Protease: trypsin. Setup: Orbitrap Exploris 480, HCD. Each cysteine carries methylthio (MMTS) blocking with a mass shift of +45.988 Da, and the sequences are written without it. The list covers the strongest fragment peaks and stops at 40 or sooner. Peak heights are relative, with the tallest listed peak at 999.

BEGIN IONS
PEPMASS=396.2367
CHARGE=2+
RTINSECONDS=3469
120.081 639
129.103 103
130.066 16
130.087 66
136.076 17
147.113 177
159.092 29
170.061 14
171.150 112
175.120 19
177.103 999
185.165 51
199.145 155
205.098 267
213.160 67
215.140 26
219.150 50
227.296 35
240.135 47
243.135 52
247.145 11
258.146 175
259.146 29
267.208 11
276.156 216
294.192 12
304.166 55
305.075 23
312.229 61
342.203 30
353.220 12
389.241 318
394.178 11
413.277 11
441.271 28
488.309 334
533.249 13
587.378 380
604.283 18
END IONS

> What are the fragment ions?
147.113 is y1 +K | 276.156 is y2 +E | 389.241 is y3 +L | 488.309 is y4 +V | 587.378 is y5 +V | 294.192 is y5^2+ | 205.098 is b2 +GF | 304.166 is b3 +V | 129.103 is y1-H2O | 130.087 is y1-NH3 | 258.146 is y2-H2O | 177.103 is a2 | 171.150 is internal VV-CO | 185.165 is internal VL-CO | 199.145 is internal VV | 213.160 is internal VL | 215.140 is internal LE-CO | 219.150 is internal FV-CO | 243.135 is internal LE | 247.145 is internal FV | 312.229 is internal VVL | 342.203 is internal VLE | 441.271 is internal VVLE | 120.081 is Imm-F

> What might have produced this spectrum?
1. GFVVLEK	99%

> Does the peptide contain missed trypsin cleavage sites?
None were missed.